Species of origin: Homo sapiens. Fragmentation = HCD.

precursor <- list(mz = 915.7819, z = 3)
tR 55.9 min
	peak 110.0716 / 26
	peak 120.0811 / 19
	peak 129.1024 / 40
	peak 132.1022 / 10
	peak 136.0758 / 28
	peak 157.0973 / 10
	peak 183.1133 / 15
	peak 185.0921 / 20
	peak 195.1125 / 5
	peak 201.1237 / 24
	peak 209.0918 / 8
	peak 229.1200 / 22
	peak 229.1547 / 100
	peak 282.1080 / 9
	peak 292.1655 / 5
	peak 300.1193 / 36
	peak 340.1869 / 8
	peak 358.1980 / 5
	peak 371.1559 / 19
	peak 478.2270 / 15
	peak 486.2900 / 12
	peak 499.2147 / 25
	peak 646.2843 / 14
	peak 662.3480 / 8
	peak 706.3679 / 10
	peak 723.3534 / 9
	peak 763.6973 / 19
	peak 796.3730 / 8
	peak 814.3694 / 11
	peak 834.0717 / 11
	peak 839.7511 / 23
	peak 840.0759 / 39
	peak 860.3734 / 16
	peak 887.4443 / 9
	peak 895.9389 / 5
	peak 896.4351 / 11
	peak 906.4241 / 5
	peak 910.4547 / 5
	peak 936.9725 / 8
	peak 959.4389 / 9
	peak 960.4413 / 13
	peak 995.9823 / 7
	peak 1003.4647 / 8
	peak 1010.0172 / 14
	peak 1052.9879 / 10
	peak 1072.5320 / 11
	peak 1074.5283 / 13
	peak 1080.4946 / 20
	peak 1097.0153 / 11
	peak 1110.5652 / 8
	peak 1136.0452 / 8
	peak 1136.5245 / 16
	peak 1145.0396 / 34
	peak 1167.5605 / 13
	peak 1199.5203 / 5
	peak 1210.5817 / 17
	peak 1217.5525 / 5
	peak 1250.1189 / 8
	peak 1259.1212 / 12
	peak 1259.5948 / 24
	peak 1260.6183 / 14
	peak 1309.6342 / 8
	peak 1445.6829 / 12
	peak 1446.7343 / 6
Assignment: LDPSDAQFVDVIHSDTDALGYKEPL (prob. 90%)
Mods: none | Calculated mass: 2744.3181 Da | Intensity explained: 47% | Bond coverage: 9 of 24 | Source protein: Lipase member H (LIPH, Q8WWY8) | Protein positions: 193-217 | Protein's organism: Homo sapiens | Stretches of unproven order: L1-D2, S4-Q7, F8-I12, H13-L19, G20-Y21
Explained peaks: y1 (132.10); y2 (229.15); y3 (358.20); y4 (486.29); y6 (706.37); y13 (1445.68); y13(2+) (723.35); y18(2+) (1010.02); y22(2+) (1210.58); y23(2+) (1259.12); b2 (229.12); y3-H2O (340.19); y23-H2O(2+) (1250.12); a2 (201.12); internal-DPS-H2O (282.11); internal-DPS (300.12); internal-PSDA (371.16); internal-GYKE (478.23); internal-PSDAQ (499.21); internal-PSDAQF (646.28); imm(H) (110.07); imm(F) (120.08); imm(Y) (136.08)